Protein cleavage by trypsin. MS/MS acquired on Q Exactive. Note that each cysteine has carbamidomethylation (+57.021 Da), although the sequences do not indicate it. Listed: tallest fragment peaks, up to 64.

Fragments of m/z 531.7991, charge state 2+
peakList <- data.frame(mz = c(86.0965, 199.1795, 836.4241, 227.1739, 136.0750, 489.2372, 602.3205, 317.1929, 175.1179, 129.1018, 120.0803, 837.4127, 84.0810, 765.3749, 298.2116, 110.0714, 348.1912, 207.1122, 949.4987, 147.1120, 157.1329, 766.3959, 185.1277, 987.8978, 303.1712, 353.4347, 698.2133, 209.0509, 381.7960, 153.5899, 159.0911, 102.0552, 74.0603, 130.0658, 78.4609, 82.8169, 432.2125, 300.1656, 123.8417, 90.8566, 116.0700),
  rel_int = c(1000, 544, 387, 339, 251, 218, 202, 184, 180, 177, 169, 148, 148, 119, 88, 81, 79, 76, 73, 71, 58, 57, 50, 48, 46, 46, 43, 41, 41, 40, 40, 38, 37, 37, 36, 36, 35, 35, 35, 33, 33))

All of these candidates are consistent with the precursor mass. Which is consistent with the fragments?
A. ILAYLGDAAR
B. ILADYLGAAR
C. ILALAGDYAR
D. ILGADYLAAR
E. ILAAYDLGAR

A, which is ILAYLGDAAR.

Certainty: 99%
Matched peaks: 86.0965 -> imm L/I; 199.1795 -> a2; 836.4241 -> y8; 227.1739 -> b2; 136.0750 -> imm Y; 489.2372 -> y5; 602.3205 -> y6; 317.1929 -> y3; 175.1179 -> y1; 765.3749 -> y7; 298.2116 -> b3; 348.1912 -> int(LAY); 949.4987 -> y9; 157.1329 -> int(LA-CO); 185.1277 -> int(LA); 432.2125 -> y4; 300.1656 -> y3-NH3